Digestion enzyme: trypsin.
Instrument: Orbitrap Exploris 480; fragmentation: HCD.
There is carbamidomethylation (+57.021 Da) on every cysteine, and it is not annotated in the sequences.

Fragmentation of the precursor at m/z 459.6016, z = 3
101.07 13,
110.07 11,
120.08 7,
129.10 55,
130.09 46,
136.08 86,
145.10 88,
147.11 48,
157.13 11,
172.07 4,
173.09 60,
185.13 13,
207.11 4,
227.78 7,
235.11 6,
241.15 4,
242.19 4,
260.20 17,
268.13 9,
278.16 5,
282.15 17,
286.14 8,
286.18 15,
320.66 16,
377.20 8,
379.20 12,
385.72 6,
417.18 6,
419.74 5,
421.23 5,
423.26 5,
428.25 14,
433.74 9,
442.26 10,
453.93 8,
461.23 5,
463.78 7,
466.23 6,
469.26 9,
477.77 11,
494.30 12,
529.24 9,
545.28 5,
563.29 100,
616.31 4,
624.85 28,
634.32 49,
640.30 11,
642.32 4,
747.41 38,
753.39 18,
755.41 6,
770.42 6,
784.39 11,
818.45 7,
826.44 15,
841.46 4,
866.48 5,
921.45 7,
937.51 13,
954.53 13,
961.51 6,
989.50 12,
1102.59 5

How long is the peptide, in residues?
Its length is 12 residues.

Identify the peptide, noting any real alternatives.
KGERADLIAYLK (firm)

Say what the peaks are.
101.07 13 [none],
110.07 11 [none],
120.08 7 [none],
129.10 55 [y1-H2O],
130.09 46 [y1-NH3],
136.08 86 [imm. Y],
145.10 88 [none],
147.11 48 [y1],
157.13 11 [none],
172.07 4 [none],
173.09 60 [none],
185.13 13 [none],
207.11 4 [none],
227.78 7 [none],
235.11 6 [none],
241.15 4 [none],
242.19 4 [y2-H2O],
260.20 17 [y2],
268.13 9 [none],
278.16 5 [none],
282.15 17 [none],
286.14 8 [none],
286.18 15 [none],
320.66 16 [b6-NH3^2],
377.20 8 [b7-NH3^2],
379.20 12 [none],
385.72 6 [b7^2],
417.18 6 [none],
419.74 5 [none],
421.23 5 [none],
423.26 5 [y3],
428.25 14 [none],
433.74 9 [b8-NH3^2],
442.26 10 [b8^2],
453.93 8 [p-NH3^3],
461.23 5 [none],
463.78 7 [none],
466.23 6 [none],
469.26 9 [b9-NH3^2],
477.77 11 [b9^2],
494.30 12 [y4],
529.24 9 [none],
545.28 5 [none],
563.29 100 [none],
616.31 4 [none],
624.85 28 [y11^2],
634.32 49 [none],
640.30 11 [b6-NH3],
642.32 4 [none],
747.41 38 [none],
753.39 18 [b7-NH3],
755.41 6 [none],
770.42 6 [b7],
784.39 11 [none],
818.45 7 [none],
826.44 15 [none],
841.46 4 [none],
866.48 5 [b8-NH3],
921.45 7 [none],
937.51 13 [b9-NH3],
954.53 13 [b9],
961.51 6 [none],
989.50 12 [none],
1102.59 5 [none]

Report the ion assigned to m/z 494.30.
The annotation at m/z 494.30 is y4, which stands for the last 4 residues (AYLK), charge 1+.

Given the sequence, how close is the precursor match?
The error is +0.5 ppm relative to the theoretical m/z of 459.6014.

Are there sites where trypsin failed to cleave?
Yes, 2; the enzyme did not cut after K1 and R4.

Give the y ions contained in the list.
y1, y2, y3, y4 and y11.